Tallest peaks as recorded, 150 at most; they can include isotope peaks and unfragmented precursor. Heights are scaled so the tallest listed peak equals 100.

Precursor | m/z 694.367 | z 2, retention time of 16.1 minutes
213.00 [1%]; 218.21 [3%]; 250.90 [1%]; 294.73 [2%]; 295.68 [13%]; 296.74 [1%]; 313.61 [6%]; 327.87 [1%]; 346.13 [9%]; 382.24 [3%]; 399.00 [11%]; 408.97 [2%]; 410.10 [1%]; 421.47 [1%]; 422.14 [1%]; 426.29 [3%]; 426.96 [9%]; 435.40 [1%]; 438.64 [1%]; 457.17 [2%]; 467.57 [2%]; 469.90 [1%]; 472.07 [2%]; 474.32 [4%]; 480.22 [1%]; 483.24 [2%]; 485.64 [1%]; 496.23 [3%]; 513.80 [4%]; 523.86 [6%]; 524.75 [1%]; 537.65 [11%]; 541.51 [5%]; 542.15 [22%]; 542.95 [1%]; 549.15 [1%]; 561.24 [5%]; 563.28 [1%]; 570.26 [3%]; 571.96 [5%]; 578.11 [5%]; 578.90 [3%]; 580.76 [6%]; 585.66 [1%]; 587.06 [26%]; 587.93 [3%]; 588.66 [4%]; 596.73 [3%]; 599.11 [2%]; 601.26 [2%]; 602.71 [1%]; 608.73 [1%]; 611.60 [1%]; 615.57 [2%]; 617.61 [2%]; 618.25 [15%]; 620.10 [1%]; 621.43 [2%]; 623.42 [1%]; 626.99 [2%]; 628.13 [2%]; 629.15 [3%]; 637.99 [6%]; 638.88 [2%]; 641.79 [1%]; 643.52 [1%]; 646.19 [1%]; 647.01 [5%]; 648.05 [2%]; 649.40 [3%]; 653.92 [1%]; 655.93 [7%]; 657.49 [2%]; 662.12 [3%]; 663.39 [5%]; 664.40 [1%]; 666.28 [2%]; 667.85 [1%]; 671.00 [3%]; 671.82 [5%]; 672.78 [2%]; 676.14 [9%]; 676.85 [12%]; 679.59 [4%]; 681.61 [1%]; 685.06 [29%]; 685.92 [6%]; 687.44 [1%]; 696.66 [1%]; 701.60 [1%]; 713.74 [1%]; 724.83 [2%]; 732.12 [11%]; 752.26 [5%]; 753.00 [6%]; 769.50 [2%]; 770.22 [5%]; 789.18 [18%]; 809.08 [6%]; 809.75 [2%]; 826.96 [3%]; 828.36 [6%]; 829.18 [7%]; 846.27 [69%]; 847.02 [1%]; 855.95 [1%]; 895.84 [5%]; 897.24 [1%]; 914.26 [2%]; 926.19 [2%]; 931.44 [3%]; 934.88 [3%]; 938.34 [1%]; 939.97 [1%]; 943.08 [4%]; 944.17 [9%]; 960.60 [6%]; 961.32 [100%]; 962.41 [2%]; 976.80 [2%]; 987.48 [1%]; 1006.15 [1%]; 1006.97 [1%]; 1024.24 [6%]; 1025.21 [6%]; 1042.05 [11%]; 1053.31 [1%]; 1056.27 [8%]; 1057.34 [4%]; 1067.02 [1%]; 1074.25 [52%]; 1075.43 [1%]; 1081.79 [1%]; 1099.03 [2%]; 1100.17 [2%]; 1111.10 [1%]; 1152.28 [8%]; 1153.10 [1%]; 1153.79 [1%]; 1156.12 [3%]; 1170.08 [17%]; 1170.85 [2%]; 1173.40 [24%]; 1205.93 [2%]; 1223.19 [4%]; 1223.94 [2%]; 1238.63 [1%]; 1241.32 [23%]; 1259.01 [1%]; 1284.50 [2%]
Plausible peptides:
- ITVIDGGNGSQGAAK (confidence 0.99)
Calculated monoisotopic mass: 1386.7103 Da; Bonds covered: 10 of 14; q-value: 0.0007; Species: Trichococcus patagoniensis; Measured neutral mass: 1386.719 Da; Order not shown by the fragments: I1-T2, S10-Q11, G12-A14
Explained peaks: 346.13: y4, 399.00: a4, 408.97: b4-H2O, 426.96: b4, 537.65: y12 2+, 542.15: b5, 542.95: b5 M+1, 561.24: y6, 587.06: y13 2+, 599.11: b6, 618.25: y7, 685.06: parent-H2O 2+, 732.12: y8, 752.26: b8-H2O, 770.22: b8, 789.18: y9, 829.18: y10-NH3, 846.27: y10, 944.17: y11-NH3, 961.32: y11, 962.41: y11 M+1, 1024.24: b11-H2O, 1056.27: y12-H2O, 1074.25: y12, 1075.43: y12 M+1, 1152.28: b13-H2O, 1153.10: b13-H2O M+1, 1173.40: y13, 1241.32: b14

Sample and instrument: Sample origin: Trichococcus patagoniensis. Conditions of this sample: strain: DSM 18806T; material: cells; treatment: growth at 0 °C; extract: French press lysate, in-gel tryptic digest; fraction: gel slice b. Cleavage enzyme: trypsin. The fragmentation method was CID, and the measurements were made on LTQ Orbitrap. Fragment tolerance: 0.5 m/z.